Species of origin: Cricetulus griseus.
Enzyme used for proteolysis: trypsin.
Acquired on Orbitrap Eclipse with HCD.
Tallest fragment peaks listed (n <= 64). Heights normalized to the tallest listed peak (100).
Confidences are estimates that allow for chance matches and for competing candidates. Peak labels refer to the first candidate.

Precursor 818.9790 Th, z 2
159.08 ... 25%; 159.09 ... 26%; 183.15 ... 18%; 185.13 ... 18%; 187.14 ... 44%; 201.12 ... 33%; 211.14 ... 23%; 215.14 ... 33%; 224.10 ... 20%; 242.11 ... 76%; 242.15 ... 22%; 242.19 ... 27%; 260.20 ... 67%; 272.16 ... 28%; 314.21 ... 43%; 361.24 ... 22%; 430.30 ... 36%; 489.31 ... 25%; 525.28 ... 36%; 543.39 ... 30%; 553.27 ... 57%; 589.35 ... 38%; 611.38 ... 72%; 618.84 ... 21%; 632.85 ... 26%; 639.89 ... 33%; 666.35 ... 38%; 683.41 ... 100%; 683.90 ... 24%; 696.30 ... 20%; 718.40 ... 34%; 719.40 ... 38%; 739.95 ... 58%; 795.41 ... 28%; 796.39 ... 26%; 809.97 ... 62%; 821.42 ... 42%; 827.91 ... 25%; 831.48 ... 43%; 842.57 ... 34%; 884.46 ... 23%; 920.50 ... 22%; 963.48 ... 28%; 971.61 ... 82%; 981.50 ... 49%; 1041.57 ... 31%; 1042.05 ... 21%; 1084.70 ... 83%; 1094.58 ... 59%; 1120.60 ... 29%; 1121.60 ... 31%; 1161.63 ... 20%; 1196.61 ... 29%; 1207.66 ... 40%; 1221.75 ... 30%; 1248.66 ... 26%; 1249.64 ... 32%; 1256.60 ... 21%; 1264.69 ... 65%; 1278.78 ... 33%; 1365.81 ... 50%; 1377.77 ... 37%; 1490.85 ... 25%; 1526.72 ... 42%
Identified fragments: 159.08: b_2 | 185.13: AL internal | 201.12: LS internal | 242.19: y_2-H2O | 260.20: y_2 | 272.16: b_3 | 430.30: y_4 | 525.28: a_6 | 543.39: y_5 | 553.27: b_6 | 611.38: y_11²⁺ | 632.85: b_13²⁺ | 639.89: y_12²⁺ | 666.35: b_7 | 683.41: y_13²⁺ | 739.95: y_14²⁺ | 795.41: b_8 | 809.97: prec-H2O²⁺ | 842.57: y_8 | 963.48: b_10-H2O | 971.61: y_9 | 981.50: b_10 | 1084.70: y_10 | 1094.58: b_11 | 1207.66: b_12 | 1221.75: y_11 | 1264.69: b_13 | 1278.78: y_12 | 1365.81: y_13 | 1377.77: b_14 | 1490.85: b_15
ID: SALSGHLESVILGLLK
Assignment confidence: near certain, 99%
Mods: none; Elemental formula: C74H129N19O22; Monoisotopic mass: 1635.9560 Da; Intensity explained: 58%; Cleavages seen: 13 of 15; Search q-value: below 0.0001; Measured neutral mass: 1635.943 Da
Probable second peptide in the scan: GTTITLVLKEEASDYLELDTIK/3 at m/z 818.10, with 361.24: y_3 | 589.35: y_5 | 718.40: y_6 | 831.48: y_7